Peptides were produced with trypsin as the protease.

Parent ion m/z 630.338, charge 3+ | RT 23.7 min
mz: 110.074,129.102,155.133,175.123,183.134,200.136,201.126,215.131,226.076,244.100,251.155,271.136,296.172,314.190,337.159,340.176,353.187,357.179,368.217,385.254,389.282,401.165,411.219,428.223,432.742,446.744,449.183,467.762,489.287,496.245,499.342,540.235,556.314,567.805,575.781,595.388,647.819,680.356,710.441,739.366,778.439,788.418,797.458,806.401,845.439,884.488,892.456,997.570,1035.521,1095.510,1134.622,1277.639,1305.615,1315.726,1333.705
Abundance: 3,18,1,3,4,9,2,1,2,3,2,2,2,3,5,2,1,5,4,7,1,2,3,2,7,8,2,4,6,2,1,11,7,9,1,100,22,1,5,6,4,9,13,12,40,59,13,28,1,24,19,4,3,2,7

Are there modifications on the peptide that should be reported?
Negative.

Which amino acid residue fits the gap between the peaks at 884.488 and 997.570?
The spacing comes out at 113.082. That corresponds to leucine or isoleucine (L/I), residue mass 113.084.

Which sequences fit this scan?
#1 AKNELAQHLSSDPLPLR (confidence 99%)

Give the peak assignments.
y1: 175.12
y3: 385.25
y5: 595.39
y6: 710.44
y7: 797.46
y8: 884.49
y9: 997.57
y10: 1134.62
y10²⁺: 567.81
y12: 1333.71
y14²⁺: 788.42
y15²⁺: 845.44
b2: 200.14
b3: 314.19
b5: 556.31
b8: 892.46
b8²⁺: 446.74
b12²⁺: 647.82
y3-NH3: 368.22
y12-H2O: 1315.73
b3-H2O: 296.17
b12-NH3: 1277.64
internal LS: 201.13
internal AQH: 337.16
internal NEL: 357.18
H immonium: 110.07

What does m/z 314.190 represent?
m/z 314.190 is b3: the first 3 residues (AKN), charge 1+.